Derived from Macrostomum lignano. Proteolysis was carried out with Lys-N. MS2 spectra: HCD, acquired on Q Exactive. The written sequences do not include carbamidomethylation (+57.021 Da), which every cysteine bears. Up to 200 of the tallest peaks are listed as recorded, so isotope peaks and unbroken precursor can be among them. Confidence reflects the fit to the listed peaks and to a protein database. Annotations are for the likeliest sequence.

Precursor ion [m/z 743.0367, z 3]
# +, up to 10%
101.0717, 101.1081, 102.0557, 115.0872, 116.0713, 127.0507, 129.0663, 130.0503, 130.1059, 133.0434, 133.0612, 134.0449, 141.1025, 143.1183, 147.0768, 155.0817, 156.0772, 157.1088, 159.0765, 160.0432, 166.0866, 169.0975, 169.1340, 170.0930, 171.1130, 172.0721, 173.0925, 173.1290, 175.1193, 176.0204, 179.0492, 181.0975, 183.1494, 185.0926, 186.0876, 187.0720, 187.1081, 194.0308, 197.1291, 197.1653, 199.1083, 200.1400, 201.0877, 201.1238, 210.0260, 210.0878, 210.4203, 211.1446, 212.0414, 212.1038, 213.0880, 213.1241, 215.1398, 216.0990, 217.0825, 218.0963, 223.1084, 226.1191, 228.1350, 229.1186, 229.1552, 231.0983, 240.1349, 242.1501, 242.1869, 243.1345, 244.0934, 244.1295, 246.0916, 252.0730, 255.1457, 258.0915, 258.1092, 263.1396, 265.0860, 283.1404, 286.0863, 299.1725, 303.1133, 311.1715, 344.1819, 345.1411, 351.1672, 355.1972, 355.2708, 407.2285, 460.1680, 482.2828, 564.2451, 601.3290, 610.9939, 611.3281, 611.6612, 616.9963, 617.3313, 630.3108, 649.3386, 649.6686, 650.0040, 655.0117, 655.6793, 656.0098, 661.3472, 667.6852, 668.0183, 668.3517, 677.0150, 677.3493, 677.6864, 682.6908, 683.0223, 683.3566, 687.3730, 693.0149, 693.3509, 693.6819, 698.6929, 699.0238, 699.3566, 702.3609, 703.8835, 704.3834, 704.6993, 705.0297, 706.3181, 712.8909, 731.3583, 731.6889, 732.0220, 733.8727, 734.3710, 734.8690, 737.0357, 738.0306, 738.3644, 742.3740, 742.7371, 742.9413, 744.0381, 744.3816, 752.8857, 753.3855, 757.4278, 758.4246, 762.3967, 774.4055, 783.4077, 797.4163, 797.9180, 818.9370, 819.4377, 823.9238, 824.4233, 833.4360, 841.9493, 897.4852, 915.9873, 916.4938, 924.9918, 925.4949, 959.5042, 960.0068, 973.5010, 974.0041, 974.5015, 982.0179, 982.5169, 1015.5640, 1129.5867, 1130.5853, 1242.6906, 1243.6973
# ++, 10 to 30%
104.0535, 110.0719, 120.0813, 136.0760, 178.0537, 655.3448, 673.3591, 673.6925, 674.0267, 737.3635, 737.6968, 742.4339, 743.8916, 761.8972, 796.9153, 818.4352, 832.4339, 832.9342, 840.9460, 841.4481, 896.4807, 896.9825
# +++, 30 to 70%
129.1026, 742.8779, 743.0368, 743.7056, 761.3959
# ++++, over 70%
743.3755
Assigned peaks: 134.0449 is y1 +D; 265.0860 is y2 +M; 564.2451 is y5 +KGN; 706.3181 is y7 +AA; 482.2828 is b7^2; 703.8835 is b11^2; 761.3959 is b12^2 +D; 796.9153 is b13^2 +A; 832.4339 is b14^2 +A; 896.4807 is b15^2 +K; 924.9918 is b16^2 +G; 982.0179 is b17^2 +N; 752.8857 is b12-NH3^2; 823.9238 is b14-NH3^2; 915.9873 is b16-H2O^2; 973.5010 is b17-NH3^2; 101.1081 is a1; 737.0357 is precursor-H2O^3; 737.3635 is precursor-NH3^3; 743.0368 is precursor^3; 258.1092 is internal DAA; 303.1133 is internal GNM; 102.0557 is Imm-E; 104.0535 is Imm-M; 120.0813 is Imm-F; 704.3834 is b11^2+i; 737.6968 is precursor-NH3^3+i; 738.0306 is precursor-NH3^3+2i; 738.3644 is precursor-NH3^3+3i; 743.3755 is precursor^3+i; 743.7056 is precursor^3+2i; 744.0381 is precursor^3+3i; 753.3855 is b12-NH3^2+i; 761.8972 is b12^2+i; 762.3967 is b12^2+2i; 797.4163 is b13^2+i; 797.9180 is b13^2+2i; 824.4233 is b14-NH3^2+i; 832.9342 is b14^2+i; 833.4360 is b14^2+2i; 896.9825 is b15^2+i; 897.4852 is b15^2+2i; 916.4938 is b16-H2O^2+i; 925.4949 is b16^2+i; 974.0041 is b17-NH3^2+i; 974.5015 is b17-NH3^2+2i; 982.5169 is b17^2+i
Sequence: KFVRRFENSLEDAAKGNMD - 0.90
Mods: none
Formula: C95H151N29O31S
Calculated monoisotopic mass: 2226.0852 Da
Bonds covered: 9 of 18
Measured neutral mass: 2226.088 Da